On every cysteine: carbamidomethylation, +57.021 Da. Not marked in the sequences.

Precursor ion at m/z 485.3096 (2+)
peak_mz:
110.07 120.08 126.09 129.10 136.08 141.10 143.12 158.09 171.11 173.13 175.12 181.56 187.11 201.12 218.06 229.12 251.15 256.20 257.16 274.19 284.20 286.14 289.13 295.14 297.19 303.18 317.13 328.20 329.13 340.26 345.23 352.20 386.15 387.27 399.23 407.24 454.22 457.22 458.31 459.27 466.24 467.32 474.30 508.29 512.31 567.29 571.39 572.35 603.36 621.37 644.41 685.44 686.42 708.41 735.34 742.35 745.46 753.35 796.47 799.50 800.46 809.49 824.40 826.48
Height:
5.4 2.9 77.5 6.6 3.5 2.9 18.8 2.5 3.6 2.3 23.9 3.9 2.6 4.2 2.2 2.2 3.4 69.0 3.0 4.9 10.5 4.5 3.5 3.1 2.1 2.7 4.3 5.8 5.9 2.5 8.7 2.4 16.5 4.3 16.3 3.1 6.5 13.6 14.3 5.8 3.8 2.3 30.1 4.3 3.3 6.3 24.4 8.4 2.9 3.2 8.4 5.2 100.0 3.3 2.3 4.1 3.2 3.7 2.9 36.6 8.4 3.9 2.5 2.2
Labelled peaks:
y5 686.42
imm(K(ac)-NH3) 126.09
a2 256.20
y6 799.50
y4 571.39
y1 175.12
a1 143.12
b3 399.23
y3 458.31
b2 284.20
y2 345.23
y2-NH3 328.20
int LD-CO 201.12
b4 512.31
y1-NH3 158.09
int LD 229.12
Suggested sequence: K[+42.0106]LDLIK[+42.0106]R
Confidence: strong
Mods: acetylation on K1 and acetylation on K6; Precursor mass error: +2.9 ppm; Matched intensity: 64%; Bond coverage: 6 of 6; Protein: tRNA-dihydrouridine(47) synthase [NAD(P)(+)] (DUS3, Q06053); Neutral mass: 968.605 Da; Order taken from the database: none

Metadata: Sampled organism(s): Saccharomyces cerevisiae. Digested with trypsin. Which instrument and fragmentation? Orbitrap Eclipse and HCD.